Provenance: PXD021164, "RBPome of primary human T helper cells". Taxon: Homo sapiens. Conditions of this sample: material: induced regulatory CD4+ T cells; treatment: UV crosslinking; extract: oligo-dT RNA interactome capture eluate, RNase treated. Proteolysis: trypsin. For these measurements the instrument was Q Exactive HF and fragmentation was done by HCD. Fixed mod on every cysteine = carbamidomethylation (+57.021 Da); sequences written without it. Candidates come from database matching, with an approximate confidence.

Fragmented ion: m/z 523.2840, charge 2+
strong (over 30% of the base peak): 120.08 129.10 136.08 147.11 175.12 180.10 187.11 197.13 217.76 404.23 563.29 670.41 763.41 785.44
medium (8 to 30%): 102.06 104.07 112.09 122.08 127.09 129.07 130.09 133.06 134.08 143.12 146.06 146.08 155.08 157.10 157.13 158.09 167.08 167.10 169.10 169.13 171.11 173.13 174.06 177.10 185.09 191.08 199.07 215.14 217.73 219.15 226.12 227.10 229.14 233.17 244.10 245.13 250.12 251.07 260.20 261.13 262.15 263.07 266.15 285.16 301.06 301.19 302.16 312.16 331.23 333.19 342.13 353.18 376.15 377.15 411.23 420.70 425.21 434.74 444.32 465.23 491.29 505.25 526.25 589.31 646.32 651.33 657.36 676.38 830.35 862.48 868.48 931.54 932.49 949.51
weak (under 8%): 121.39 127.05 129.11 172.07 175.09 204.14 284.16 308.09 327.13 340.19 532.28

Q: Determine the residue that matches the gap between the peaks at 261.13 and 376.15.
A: The interval measures 115.02 and matches aspartate (D), residue mass 115.03.

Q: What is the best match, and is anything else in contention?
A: IM[Oxidation]DPEIALK
Assignment confidence: 99%
Alternative assignments: none

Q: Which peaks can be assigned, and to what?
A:
- 670.41: y6
- 129.10: y1-H2O
- 147.11: y1
- 785.44: y7
- 197.13: b2-CH4SO
- 130.09: y1-NH3
- 491.29: prec-CH4SO^2
- 331.23: y3
- 261.13: b2
- 444.32: y4
- 376.15: b3
- 868.48: y8-CH4SO
- 102.06: imm E
- 651.33: b6-CH4SO
- 312.16: b3-CH4SO
- 260.20: y2

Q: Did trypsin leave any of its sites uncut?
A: The peptide contains none.